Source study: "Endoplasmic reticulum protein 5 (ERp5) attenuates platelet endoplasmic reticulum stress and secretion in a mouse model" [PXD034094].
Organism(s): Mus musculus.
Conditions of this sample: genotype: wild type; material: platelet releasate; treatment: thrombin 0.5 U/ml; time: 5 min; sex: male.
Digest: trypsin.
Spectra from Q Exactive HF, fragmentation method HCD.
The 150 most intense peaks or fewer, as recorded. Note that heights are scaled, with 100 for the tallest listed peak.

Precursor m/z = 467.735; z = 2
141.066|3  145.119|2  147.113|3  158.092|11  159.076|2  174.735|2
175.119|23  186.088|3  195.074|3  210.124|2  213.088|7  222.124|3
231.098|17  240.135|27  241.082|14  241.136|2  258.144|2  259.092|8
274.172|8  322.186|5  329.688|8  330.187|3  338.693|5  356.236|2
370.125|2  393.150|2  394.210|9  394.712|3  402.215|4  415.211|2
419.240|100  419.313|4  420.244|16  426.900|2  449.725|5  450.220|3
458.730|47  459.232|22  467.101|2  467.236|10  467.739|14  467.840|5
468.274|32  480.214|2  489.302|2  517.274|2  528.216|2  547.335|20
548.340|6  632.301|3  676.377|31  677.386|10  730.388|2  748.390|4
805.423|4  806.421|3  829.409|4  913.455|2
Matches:
1. EEEKPFR - 0.99
Elemental formula: C41H63N11O14
Theoretical neutral mass: 933.4556 Da
Share of listed intensity explained: 78%
Bonds covered: 6 of 6
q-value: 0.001
Order not shown by the fragments: none
Peak identities: 158.092 (y(1)-NH3), 175.119 (y(1)), 231.098 (a(2)), 240.135 (internal EK-H2O), 241.082 (b(2)-H2O), 241.136 (internal EK-H2O iso1), 258.144 (internal EK), 259.092 (b(2)), 274.172 (y(4)²⁺), 322.186 (y(2)), 329.688 (y(5)-H2O²⁺), 330.187 (y(5)-H2O²⁺ iso1), 338.693 (y(5)²⁺), 370.125 (b(3)-H2O), 394.210 (y(6)-H2O²⁺), 394.712 (y(6)-H2O²⁺ iso1), 402.215 (y(3)-NH3), 419.240 (y(3)), 420.244 (y(3) iso1), 458.730 (parent-H2O²⁺), 459.232 (parent-H2O²⁺ iso1), 467.739 (parent²⁺), 547.335 (y(4)), 548.340 (y(4) iso1), 676.377 (y(5)), 677.386 (y(5) iso1), 805.423 (y(6)), 806.421 (y(6) iso1)